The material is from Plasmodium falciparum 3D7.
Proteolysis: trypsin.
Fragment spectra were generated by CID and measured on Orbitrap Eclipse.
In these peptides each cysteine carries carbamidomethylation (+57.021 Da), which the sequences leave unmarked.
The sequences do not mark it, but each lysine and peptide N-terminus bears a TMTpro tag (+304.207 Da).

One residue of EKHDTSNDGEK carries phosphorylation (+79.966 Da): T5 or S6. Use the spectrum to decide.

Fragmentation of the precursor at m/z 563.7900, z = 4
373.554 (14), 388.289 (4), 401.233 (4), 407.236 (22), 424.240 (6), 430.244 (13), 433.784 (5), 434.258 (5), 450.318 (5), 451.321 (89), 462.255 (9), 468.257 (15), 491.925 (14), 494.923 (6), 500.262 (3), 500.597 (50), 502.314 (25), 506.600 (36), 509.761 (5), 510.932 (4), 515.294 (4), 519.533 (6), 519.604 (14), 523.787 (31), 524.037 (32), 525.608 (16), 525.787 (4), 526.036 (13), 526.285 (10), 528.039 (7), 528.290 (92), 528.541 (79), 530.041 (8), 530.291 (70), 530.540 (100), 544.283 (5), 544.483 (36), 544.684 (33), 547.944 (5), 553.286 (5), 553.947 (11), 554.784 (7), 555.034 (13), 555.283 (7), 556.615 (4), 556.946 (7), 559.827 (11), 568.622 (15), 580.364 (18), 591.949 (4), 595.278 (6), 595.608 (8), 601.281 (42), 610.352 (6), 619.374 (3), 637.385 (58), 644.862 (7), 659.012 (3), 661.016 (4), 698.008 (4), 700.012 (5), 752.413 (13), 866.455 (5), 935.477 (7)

EKHDTS(+79.97)NDGEK, with S6 as the site. There is a fit between b5+++ at 407.236 and b5++ at 610.352 and S6, and none between b5+++ at 407.236 and b5++ at 610.352 and T5.

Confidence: good, 95%
Alternatives: EKHDT(+79.97)SNDGEK (speculative, 5%)
What each peak is under the best match:
- 373.554: b4+++
- 407.236: b5+++
- 433.784: b2++
- 434.258: b1
- 451.321: y1
- 502.314: b3++
- 559.827: b4++
- 580.364: y2
- 601.281: b10+++
- 610.352: b5++
- 619.374: y3-H2O
- 637.385: y3
- 644.862: b6-H3PO4++
- 752.413: y4
- 866.455: y5
- 935.477: y6-H3PO4